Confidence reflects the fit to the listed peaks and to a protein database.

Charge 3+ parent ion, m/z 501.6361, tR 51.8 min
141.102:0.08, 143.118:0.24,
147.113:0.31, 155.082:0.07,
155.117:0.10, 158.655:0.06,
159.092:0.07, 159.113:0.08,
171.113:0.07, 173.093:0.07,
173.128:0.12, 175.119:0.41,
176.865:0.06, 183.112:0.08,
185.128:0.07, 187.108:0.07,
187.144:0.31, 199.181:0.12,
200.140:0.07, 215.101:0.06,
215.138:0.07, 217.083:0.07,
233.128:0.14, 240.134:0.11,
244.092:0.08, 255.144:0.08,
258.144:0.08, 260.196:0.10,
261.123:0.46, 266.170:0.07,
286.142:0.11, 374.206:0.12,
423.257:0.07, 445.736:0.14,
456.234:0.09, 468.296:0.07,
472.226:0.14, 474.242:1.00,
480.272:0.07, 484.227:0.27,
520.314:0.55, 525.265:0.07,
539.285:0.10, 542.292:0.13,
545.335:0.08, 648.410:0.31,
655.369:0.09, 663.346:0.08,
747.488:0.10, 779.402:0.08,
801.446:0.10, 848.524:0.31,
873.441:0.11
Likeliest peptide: KAVDAGLTVKPYIK [near certain, 99%]
Molecular formula: C70H119N17O19
Calculated mass: 1501.8868 Da
Intensity explained: 32%
Protein: Cytoplasmic aconitate hydratase (ACO1, A0A9L0STE1)
Location: 572-585
Neutral mass: 1501.886 Da
Residues the ladder does not order: K1-A2, V3-D4, A5-G6, T8-V9
Peak assignments: 141.10 (b3-H2O^2); 147.11 (y1); 183.11 (b2-NH3); 200.14 (b2); 244.09 (int DAG); 260.20 (y2); 286.14 (int AVD); 374.21 (int PYI); 423.26 (y3); 520.31 (y4); 525.27 (b6-NH3); 542.29 (b6); 545.34 (y10^2); 648.41 (y5); 655.37 (b7); 848.52 (y7)

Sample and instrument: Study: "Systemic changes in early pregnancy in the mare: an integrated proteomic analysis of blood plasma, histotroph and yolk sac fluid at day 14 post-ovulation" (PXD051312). Sample source (organism): Equus caballus. Digestion: trypsin. The fragmentation method was HCD.